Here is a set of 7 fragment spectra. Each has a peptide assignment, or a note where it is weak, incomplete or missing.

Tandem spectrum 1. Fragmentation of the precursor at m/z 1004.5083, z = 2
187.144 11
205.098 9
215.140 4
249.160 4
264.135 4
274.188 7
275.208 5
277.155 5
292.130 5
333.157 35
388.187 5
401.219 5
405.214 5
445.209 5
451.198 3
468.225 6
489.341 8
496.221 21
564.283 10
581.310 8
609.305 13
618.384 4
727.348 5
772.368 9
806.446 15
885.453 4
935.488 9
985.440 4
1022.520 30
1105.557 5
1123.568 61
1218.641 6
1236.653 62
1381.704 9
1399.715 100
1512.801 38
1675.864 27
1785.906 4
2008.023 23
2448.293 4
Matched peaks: 187.144 internal LT-CO, 205.098 b2, 215.140 internal LT, 249.160 internal YL-CO, 264.135 internal QY-CO, 275.208 y2, 277.155 internal YL, 292.130 internal QY, 333.157 b3, 405.214 internal QYL, 468.225 a4, 489.341 y4, 496.221 b4, 581.310 a5, 609.305 b5, 618.384 y5, 772.368 b6, 806.446 y7, 885.453 b7, 935.488 y8, 1022.520 y9, 1105.557 y10-H2O, 1123.568 y10, 1218.641 y11-H2O, 1236.653 y11, 1381.704 y12-H2O, 1399.715 y12, 1512.801 y13, 1675.864 y14, 1785.906 y15-H2O, 2008.023 parent
What it could be:
1. GFQYLYLTSEGMETLKK | 0.99
Modifications: none
Calculated monoisotopic mass: 2007.0023 Da
From protein: Acetyl-CoA carboxylase (ACC1, Q00955)
Species: Saccharomyces cerevisiae
Order not fixed by the main ion series: G1-F2, G11-M12, T14-L15

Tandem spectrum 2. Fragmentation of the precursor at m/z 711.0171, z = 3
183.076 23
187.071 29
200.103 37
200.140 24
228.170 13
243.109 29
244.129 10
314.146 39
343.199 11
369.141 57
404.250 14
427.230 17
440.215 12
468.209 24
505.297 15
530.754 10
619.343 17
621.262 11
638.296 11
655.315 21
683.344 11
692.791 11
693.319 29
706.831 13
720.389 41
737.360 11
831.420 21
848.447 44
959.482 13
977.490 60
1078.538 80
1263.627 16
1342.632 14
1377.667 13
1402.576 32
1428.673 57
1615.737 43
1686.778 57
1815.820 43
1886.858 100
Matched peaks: 183.076 b2-NH3, 200.103 b2, 243.109 internal QN, 314.146 b3, 404.250 y4, 427.230 b4, 505.297 y5, 619.343 y6, 638.296 b6-NH3, 655.315 b6, 720.389 y7, 737.360 b7-NH3, 831.420 y8-NH3, 848.447 y8, 959.482 y9-H2O, 977.490 y9, 1078.538 y10, 1263.627 y12, 1377.667 y13
What it could be:
1. AQNINNVNGQTEQTNTSGIK | 0.99
Modifications: none
Calculated monoisotopic mass: 2130.0301 Da
From protein: Serine/threonine-protein kinase KIN2 (KIN2, P13186)
Species: Saccharomyces cerevisiae
Order not fixed by the main ion series: A1-Q2, G9-Q10, S17-K20

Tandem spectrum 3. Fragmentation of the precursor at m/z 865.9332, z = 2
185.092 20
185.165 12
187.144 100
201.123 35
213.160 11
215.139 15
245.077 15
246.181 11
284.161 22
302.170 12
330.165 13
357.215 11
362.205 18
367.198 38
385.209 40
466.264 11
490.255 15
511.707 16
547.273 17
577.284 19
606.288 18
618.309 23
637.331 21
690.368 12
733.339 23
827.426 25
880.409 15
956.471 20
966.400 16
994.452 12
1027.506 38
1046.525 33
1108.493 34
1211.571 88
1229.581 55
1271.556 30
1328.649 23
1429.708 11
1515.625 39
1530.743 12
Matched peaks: -
What it could be: none found

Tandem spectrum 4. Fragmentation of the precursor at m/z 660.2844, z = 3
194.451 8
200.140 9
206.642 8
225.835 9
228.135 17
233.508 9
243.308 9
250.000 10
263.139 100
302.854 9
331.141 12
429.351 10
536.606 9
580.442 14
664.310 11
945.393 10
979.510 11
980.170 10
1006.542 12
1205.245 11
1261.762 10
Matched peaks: -
What it could be: unknown

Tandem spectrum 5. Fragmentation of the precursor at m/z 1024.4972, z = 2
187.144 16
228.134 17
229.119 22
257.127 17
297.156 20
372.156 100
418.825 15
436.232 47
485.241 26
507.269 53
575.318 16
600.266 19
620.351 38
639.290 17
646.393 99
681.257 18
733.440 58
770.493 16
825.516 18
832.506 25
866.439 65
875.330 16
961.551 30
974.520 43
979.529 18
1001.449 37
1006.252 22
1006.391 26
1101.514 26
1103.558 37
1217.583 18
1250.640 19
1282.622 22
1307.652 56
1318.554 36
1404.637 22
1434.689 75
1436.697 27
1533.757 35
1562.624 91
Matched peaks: -
What it could be: none found

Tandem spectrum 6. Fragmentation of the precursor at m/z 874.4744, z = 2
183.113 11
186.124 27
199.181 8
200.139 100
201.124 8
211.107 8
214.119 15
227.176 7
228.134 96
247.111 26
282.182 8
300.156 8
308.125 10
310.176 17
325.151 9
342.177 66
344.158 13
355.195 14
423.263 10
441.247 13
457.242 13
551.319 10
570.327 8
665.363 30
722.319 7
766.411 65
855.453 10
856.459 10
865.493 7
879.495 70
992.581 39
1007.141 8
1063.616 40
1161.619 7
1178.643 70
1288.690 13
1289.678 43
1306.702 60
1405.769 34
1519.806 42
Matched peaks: 186.124 internal NV-CO, 199.181 internal LL-CO, 200.139 a2, 211.107 b2-NH3, 214.119 internal NV, 227.176 internal LL, 228.134 b2, 300.156 internal DAL, 310.176 y2, 325.151 b3-NH3, 342.177 b3, 344.158 internal TNQ, 423.263 y3, 441.247 b4, 457.242 internal LTNQ, 551.319 y4, 665.363 y5, 766.411 y6, 879.495 y7, 992.581 y8, 1063.616 y9, 1161.619 y10-NH3, 1178.643 y10, 1288.690 y11-H2O, 1289.678 y11-NH3, 1306.702 y11, 1405.769 y12, 1519.806 y13
What it could be:
1. NINVQDALLTNQLYK selected as M+1 | 0.90
Modifications: none
Calculated monoisotopic mass: 1745.9312 Da
Order not fixed by the main ion series: N1-I2, Y14-K15

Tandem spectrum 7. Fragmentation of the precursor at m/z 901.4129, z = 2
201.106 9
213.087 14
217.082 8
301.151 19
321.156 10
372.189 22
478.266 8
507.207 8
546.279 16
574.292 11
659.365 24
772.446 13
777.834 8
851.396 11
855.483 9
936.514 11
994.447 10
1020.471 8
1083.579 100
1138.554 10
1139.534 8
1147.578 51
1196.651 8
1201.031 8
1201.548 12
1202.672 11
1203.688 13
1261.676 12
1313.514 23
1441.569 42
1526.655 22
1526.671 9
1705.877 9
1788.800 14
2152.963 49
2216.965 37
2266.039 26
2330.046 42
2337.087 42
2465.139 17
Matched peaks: -
What it could be: none found

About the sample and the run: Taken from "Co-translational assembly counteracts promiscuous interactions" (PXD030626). This one is from Saccharomyces cerevisiae. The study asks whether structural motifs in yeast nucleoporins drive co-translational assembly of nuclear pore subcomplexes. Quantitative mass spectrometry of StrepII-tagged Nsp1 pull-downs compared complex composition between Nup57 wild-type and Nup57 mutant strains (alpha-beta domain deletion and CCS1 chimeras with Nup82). The digesting enzyme was trypsin. Which instrument? Orbitrap Fusion Lumos. Multiply charged fragments may be listed at their singly charged m/z, since the data were charge-deconvoluted.